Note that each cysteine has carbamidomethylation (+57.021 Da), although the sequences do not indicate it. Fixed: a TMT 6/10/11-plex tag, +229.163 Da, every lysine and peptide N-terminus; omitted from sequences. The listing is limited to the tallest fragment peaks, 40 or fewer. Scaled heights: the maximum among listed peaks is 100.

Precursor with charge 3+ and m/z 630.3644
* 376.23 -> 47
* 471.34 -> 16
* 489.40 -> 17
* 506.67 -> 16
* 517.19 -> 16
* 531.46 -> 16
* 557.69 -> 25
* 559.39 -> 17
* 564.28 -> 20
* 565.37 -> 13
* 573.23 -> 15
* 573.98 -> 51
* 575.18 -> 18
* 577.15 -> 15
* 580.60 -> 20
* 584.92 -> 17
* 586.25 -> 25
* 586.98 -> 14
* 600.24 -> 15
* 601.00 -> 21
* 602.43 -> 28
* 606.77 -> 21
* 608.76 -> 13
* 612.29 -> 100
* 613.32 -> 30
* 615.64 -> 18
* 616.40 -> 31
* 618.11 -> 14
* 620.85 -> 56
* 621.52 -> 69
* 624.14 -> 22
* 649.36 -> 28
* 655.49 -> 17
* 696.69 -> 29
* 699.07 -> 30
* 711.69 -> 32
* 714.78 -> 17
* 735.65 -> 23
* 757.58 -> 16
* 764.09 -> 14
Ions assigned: 376.23 [y1], 471.34 [b6²⁺ or y2-H2O], 489.40 [y2], 506.67 [b7²⁺], 531.46 [y7²⁺], 564.28 [b8²⁺], 573.23 [a3], 620.85 [b9²⁺], 649.36 [y3]
Possible identities:
1. EELQVIADLCIK, high, 99%
Mods: only the fixed ones
Calculated mass: 1888.0745 Da
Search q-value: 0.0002
Protein: Kynurenine--oxoglutarate transaminase 3 (Kyat3, Q58FK9)
Position in protein: 227-238
Precursor neutral mass: 1888.071 Da
Residues the ladder does not order: E1-V5, I6-A7

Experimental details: The sample was taken from Rattus norvegicus. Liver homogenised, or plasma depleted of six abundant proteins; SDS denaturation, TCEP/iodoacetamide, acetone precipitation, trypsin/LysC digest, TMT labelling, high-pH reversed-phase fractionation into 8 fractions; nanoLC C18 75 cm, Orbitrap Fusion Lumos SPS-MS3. Recorded for this sample: strain: Han Wistar (RjHan:WI); time: 12 weeks on diet; diet: CDAA and CSAA animals mixed in one TMT plex. The digestion used trypsin. Fragmentation: CID; instrument: Orbitrap Fusion Lumos. The fragment scans are low resolution (about ±0.5 m/z).